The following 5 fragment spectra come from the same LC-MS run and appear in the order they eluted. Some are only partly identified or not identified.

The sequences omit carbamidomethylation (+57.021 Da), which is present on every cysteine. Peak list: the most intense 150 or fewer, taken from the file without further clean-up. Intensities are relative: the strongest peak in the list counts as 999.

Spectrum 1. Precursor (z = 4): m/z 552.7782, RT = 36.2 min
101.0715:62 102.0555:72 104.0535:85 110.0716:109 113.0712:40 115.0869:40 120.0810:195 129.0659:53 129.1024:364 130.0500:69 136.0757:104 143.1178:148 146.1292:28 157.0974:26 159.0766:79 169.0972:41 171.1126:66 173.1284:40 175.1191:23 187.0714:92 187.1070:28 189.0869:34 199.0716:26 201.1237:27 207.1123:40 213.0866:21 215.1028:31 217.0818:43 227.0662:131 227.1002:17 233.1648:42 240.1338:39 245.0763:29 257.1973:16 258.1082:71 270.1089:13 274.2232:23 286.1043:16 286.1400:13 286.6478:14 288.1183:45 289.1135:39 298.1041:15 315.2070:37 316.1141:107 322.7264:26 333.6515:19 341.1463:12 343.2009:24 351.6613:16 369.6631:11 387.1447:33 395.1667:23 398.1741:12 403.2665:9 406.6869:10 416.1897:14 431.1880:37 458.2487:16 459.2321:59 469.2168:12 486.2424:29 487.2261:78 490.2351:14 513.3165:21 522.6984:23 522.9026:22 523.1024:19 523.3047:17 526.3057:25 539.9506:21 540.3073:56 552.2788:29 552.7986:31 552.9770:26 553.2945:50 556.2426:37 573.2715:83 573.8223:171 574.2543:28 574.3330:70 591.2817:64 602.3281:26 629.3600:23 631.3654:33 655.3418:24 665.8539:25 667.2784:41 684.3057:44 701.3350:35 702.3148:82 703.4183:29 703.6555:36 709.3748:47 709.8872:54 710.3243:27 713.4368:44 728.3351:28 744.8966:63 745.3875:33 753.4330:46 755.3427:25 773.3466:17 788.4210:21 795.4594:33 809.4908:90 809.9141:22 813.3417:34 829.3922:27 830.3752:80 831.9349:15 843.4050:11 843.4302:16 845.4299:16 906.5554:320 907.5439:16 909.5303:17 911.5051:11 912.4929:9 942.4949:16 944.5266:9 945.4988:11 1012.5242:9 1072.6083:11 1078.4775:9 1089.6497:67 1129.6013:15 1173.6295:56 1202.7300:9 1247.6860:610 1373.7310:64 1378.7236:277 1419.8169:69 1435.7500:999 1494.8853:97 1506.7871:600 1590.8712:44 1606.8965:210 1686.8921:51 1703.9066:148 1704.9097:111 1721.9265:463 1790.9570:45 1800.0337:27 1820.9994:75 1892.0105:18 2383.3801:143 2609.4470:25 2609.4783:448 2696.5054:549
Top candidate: GAEEMALATHHPSAFDRVLR - probable
Fragment assignments: 175.1191 = y1, 1435.7500 = y12, 1506.7871 = y13, 129.0659 = b2, 258.1082 = b3, 387.1447 = b4, 702.3148 = b7, 773.3466 = b8, 709.3748 = y12-H2O(2+), 744.8966 = y13-H2O(2+), 745.3875 = y13-NH3(2+), 684.3057 = b7-H2O, 755.3427 = b8-H2O, 101.0715 = a2, 102.0555 = Imm-E, 104.0535 = Imm-M, 110.0716 = Imm-H, 120.0810 = Imm-F

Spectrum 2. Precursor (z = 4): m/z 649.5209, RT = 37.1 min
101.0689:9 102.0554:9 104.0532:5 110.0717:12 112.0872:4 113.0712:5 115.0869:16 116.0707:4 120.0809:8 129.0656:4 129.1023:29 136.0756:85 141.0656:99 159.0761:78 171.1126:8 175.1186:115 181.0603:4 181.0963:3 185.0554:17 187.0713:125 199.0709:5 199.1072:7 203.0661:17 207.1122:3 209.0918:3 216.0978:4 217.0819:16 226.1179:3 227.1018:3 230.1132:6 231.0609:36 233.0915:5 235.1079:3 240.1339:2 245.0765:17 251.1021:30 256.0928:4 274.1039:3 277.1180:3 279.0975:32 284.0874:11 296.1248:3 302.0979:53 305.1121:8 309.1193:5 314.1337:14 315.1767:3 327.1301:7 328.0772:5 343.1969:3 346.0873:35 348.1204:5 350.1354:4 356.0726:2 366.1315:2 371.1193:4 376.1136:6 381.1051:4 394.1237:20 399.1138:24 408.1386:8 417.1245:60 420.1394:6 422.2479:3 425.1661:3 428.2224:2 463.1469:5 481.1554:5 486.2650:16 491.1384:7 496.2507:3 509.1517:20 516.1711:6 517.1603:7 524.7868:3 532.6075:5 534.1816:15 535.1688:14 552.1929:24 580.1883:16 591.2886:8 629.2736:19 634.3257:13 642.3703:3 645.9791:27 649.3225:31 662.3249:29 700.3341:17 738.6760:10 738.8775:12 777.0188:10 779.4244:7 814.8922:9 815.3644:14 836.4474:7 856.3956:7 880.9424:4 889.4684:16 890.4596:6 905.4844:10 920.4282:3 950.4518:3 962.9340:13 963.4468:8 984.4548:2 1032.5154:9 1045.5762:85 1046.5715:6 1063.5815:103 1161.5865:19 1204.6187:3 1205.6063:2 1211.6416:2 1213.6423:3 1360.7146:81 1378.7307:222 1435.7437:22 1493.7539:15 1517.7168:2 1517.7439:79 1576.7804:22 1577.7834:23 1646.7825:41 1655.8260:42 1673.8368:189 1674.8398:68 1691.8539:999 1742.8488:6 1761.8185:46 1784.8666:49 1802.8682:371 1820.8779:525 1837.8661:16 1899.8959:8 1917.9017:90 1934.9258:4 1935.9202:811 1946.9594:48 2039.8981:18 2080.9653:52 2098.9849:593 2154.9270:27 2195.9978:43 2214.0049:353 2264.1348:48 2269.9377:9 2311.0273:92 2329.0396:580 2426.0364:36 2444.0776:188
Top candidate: no reliable match

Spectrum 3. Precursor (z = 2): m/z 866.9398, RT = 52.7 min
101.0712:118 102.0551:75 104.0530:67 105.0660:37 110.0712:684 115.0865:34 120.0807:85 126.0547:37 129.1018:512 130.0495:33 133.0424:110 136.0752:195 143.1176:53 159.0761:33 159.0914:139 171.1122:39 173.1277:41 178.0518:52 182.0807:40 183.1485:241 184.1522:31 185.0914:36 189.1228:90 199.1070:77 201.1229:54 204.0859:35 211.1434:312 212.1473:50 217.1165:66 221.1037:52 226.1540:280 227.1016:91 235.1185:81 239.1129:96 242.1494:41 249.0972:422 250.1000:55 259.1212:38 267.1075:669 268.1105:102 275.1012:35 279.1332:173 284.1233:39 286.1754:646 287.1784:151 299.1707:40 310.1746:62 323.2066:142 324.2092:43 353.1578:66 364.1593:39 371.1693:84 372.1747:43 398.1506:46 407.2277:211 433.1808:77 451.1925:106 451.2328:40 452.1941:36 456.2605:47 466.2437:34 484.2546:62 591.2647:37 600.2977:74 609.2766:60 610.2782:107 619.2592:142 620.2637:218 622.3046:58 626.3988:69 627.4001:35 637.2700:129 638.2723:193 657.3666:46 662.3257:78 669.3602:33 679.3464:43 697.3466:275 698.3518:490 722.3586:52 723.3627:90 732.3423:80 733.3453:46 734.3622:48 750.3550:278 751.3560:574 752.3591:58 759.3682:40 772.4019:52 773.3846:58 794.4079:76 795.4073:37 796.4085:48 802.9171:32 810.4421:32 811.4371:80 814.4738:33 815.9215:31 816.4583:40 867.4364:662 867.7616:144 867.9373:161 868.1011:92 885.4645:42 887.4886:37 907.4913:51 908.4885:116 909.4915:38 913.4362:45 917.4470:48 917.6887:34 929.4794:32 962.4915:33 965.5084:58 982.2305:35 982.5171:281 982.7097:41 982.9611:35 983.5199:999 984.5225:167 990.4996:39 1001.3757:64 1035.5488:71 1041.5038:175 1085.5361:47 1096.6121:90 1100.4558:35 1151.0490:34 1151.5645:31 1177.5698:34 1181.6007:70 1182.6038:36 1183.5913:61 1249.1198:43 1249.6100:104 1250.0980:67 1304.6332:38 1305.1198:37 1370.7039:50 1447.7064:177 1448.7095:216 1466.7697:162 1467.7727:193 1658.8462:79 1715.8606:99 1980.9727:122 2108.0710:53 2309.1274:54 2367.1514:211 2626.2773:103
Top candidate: EHFHSIPPAVPGETKS - outside chance
Fragment assignments: 885.4645 = y9, 982.5171 = y10, 1466.7697 = y14, 267.1075 = b2, 638.2723 = b5, 751.3560 = b6, 750.3550 = b14(2+), 217.1165 = y2-NH3, 600.2977 = y6-H2O, 965.5084 = y10-NH3, 249.0972 = b2-H2O, 620.2637 = b5-H2O, 102.0551 = a1, 239.1129 = a2, 284.1233 = internal PGE, 110.0712 = Imm-H, 120.0807 = Imm-F, 250.1000 = b2-H2O isotope, 268.1105 = b2 isotope, 752.3591 = b6 isotope, 1467.7727 = y14 isotope

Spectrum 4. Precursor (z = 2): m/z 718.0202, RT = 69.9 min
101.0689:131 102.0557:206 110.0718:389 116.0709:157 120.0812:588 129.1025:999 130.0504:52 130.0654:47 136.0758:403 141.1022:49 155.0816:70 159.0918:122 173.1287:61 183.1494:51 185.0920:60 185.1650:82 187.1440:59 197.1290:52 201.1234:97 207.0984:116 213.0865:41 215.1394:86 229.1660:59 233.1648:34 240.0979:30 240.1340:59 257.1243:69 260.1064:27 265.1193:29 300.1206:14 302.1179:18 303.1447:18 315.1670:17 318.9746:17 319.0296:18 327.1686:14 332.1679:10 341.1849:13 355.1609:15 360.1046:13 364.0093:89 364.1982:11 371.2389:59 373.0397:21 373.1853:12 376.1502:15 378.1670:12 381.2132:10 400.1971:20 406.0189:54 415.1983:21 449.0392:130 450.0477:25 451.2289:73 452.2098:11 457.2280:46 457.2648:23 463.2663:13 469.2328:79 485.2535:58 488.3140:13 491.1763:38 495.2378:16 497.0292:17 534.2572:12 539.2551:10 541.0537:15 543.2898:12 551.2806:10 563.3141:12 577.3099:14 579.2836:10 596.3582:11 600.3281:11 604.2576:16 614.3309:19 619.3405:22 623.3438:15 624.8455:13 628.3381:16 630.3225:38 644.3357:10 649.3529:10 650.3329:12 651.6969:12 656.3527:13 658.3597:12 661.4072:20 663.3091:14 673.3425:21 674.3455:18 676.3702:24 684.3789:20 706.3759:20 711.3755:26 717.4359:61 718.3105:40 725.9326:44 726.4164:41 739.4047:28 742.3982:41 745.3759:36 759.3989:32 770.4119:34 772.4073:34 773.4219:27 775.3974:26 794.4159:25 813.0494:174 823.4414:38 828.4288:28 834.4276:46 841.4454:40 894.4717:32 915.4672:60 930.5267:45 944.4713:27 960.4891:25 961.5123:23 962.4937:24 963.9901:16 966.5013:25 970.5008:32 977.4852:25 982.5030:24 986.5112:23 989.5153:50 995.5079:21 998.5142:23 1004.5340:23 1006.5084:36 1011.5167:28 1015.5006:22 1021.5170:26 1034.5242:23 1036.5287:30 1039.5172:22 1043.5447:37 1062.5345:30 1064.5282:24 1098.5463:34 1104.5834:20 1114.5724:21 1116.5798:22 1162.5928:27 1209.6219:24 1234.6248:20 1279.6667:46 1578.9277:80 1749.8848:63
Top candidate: KKIVPKKKKPLK - uncertain
Fragment assignments: 129.1025 = y1-H2O

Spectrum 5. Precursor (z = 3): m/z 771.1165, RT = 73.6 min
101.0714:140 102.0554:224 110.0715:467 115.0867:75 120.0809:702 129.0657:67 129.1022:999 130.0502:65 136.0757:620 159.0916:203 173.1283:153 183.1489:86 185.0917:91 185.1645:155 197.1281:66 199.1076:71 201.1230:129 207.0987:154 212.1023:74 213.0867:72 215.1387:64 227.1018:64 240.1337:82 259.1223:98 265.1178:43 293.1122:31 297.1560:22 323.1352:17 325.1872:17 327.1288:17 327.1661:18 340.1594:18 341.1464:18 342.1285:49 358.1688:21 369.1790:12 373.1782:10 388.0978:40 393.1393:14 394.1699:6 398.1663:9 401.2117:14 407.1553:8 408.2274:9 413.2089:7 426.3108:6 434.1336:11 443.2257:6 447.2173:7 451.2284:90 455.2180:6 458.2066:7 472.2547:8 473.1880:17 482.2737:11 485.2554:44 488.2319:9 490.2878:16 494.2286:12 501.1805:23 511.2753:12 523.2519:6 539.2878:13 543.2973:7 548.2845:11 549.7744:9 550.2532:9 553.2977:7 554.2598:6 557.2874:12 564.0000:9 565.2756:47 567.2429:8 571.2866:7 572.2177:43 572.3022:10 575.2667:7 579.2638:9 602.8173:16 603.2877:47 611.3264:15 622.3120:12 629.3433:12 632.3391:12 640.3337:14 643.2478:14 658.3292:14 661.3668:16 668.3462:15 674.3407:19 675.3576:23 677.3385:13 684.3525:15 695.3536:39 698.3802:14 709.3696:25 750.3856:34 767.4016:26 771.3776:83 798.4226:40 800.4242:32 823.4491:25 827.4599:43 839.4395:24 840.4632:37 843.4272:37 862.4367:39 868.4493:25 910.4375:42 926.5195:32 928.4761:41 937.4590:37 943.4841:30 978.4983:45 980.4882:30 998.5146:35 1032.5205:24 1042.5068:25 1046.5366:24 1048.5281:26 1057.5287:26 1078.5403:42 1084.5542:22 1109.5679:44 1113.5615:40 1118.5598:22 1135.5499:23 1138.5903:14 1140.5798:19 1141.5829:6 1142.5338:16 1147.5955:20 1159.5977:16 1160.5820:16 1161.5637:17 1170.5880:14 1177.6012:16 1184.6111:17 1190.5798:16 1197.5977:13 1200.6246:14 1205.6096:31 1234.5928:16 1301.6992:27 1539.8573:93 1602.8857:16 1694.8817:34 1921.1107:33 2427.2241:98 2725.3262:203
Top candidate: unidentified

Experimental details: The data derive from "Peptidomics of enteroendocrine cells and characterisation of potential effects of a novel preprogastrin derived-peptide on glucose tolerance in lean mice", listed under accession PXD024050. Organism(s): Mus musculus. Keep in mind that nobody digested this sample with a protease before measuring it. Tandem mass spectra were obtained on Q Exactive.